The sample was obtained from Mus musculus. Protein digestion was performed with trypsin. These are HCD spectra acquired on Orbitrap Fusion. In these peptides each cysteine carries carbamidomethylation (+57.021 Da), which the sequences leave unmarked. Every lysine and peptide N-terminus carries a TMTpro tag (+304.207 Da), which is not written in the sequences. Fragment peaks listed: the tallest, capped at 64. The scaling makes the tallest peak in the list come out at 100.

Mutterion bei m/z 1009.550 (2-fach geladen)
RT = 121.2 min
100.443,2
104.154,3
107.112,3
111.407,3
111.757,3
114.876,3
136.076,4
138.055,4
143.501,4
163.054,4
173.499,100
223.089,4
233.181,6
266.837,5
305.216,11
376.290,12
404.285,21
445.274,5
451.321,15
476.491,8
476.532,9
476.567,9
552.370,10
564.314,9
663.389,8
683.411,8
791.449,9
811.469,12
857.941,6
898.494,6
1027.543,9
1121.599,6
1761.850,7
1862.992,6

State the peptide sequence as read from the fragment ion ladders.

Taking the precursor at m/z 1009.550 with its charge of 2+, we get a neutral mass of 2017.085 Da.

The y ions, taken from the C-terminus, build up from water plus a proton (19.018):
y1 451.321: +432.303 = K(+304.21)
y2 552.370: +101.049 = T
y3 683.411: +131.041 = M
y? 811.469: +128.058 = tentatively Q, or A + G, order unknown
y? 898.494: +87.025 = S
y? 1027.543: +129.049 = E
Last y -> MH+ (whole peptide): 990.55 = residues not identified by this step

b-ion ladder, read starting at the N-terminus, from a single proton (1.007):
b1 404.285: +403.278 = V with the terminal +304.21
b2 564.314: +160.029 = C(+57.02)
b3 663.389: +99.075 = V
b4 791.449: +128.060 = Q

Across the two ladders, b 791.449 to the complement of y 1027.543: 200.11 = tentatively L/I + S, or T + V, order unknown

That gives VCVQ[gap 200.11]ES[gap 128.058]MTK; these steps do not settle the rest.

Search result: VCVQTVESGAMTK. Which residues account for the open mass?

TV weighs 200.116, for the gap of 200.11.
GA weighs 128.059, for the gap of 128.058.
The peptide's calculated mass is 2017.083 Da.

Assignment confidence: 0.99
Ions assigned: 451.321 = y1, 552.370 = y2, 683.411 = y3, 811.469 = y5, 898.494 = y6, 1027.543 = y7, 404.285 = b1, 564.314 = b2, 663.389 = b3, 791.449 = b4, 376.290 = a1, 305.216 = intact tag